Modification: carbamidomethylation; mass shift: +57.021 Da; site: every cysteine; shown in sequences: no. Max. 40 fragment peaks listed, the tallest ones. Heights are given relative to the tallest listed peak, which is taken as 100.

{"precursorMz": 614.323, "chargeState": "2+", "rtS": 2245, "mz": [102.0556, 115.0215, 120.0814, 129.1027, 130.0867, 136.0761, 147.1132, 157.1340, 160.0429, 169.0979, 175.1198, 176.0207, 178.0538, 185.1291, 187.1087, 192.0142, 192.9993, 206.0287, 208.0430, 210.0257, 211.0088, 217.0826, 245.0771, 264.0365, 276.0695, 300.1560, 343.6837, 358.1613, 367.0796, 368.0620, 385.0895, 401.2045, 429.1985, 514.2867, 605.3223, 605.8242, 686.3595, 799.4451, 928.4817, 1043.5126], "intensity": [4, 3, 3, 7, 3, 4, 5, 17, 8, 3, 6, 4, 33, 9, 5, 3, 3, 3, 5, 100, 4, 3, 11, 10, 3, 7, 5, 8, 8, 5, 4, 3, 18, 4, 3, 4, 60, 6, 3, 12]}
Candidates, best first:
1) AIDELPQSAAGR	fairly confident
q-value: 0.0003
Order not fixed by the main ion series: A1-I2, P6-G11
Ion assignments:
102.0556,imm(E)
157.1340,a2
175.1198,y1
185.1291,b2
300.1560,b3
343.6837,y7 2+
358.1613,int IDE
401.2045,a4
429.1985,b4
605.3223,parent-H2O 2+
605.8242,parent-H2O 2+ iso1
686.3595,y7
799.4451,y8
928.4817,y9
1043.5126,y10

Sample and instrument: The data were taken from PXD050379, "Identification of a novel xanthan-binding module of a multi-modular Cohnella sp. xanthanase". Organism: Cohnella sp. Experimental condition: strain: 56 VKM B-36720; genome: JAZDQE000000000; material: culture supernatant (secretome); extract: in-gel tryptic digest. Proteolysis was carried out with trypsin. The instrument was Q Exactive HF, and the fragmentation method was HCD.